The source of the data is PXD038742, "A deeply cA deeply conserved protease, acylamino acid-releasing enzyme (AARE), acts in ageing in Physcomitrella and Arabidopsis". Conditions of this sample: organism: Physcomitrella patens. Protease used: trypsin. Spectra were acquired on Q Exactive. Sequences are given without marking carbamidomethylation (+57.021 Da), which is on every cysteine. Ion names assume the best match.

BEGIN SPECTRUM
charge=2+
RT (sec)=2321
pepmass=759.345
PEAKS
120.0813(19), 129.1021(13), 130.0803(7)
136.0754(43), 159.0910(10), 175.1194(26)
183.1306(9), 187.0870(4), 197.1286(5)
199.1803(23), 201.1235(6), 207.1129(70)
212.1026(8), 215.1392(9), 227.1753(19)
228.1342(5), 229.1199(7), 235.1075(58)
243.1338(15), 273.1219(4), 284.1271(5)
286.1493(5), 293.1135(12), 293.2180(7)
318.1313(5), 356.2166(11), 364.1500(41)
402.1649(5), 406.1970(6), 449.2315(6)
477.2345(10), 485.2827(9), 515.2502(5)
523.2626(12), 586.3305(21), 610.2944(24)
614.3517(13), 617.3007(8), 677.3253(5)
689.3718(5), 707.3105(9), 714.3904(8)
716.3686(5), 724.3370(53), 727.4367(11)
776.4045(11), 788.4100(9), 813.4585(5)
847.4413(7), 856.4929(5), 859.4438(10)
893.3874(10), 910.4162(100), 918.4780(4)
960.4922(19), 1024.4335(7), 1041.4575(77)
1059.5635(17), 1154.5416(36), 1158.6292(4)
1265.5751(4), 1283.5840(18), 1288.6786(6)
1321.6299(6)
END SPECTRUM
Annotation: 175.12 [y1 +R], 523.26 [y4 +GYQ], 610.29 [y5 +S], 724.34 [y6 +N], 910.42 [y7 +W], 1041.46 [y8 +M], 1154.54 [y9 +L], 1283.58 [y10 +E], 235.11 [b2 +AY], 364.15 [b3 +E], 477.23 [b4 +L], 286.15 [y2-NH3], 707.31 [y6-NH3], 893.39 [y7-NH3], 1024.43 [y8-NH3], 1265.58 [y10-H2O], 207.11 [a2], 215.14 [internal EL-CO], 243.13 [internal EL], 293.11 [internal YE], 406.20 [internal YEL], 136.08 [imm(Y)], 159.09 [imm(W)]
Call: AYELMWNSGYQR (near certain)
Modifications: none
Elemental formula: C68H96N18O20S
Backbone bonds with an ion: 8 of 11
Source protein: PROP1-like PPR domain-containing protein (LOC112290796, A0A2K1JM95)
Observed mass: 1516.675 Da
Residues the ladder does not order: A1-Y2, G9-Q11